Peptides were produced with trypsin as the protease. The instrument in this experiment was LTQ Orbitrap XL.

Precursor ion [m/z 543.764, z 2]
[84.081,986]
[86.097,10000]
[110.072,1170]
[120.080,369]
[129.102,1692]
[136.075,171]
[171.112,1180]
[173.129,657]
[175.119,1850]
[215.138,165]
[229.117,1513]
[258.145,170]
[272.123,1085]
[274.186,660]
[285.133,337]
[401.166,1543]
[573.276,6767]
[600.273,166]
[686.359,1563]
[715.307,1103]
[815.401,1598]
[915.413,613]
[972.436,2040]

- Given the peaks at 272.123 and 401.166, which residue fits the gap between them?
  Difference 129.043, in line with glutamate (E) (residue mass 129.043).

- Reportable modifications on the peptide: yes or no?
  No, none.

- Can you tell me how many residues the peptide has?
  A total of 9 residues.

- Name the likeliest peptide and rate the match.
  GDVEIPWDR
Match confidence: confident, 99%

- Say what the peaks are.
  immonium L/I (86.097); y1 (175.119); int VE (229.117); b3 (272.123); b4 (401.166); y4 (573.276); y5 (686.359); y6 (815.401)

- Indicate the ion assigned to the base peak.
  The peak at m/z 86.097 is immonium L/I: the immonium ion of leucine or isoleucine.

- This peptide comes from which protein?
  Glutamate--tRNA ligase (gltX, Q88LF6), residues 172 to 180.

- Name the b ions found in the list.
  b3 and b4.